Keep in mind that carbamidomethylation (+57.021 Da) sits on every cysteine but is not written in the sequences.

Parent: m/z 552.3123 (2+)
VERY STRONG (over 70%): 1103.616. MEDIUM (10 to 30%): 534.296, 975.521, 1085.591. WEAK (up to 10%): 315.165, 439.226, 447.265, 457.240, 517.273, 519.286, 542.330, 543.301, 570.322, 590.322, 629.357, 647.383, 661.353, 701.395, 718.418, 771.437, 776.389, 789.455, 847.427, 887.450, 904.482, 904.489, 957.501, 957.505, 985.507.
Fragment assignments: y4 447.265 | y5 534.296 | y6 647.383 | y7 718.418 | y8 789.455 | y9 904.482 | y10 975.521 | b3 315.165 | b5 457.240 | b6 570.322 | b10 957.505 | y5-17 517.273 | y7-17 701.395 | y8-18 771.437 | y9-17 887.450 | b5-18 439.226 | a6 542.330 | prec-18(2+) 543.301 | prec 1103.616
Possible identities:
1. KADAALSSGRK (prob. 99%)
Formula: C45H82N16O16 | Calculated monoisotopic mass: 1102.6095 Da | Intensity explained: 88% | Residues whose order the peaks leave open: S8-R10

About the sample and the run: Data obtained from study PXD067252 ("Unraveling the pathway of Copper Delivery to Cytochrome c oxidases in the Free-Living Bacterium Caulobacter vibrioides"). The analysed material came from Caulobacter vibrioides NA1000. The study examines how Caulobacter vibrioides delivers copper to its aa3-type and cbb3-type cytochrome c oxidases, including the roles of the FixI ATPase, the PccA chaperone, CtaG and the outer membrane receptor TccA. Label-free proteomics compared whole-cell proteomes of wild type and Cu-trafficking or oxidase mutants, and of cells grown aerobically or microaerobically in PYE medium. Recorded for this sample: strain: NA1000; material: whole cells. Protein cleavage by trypsin. Mass spectrometer used: timsTOF Pro.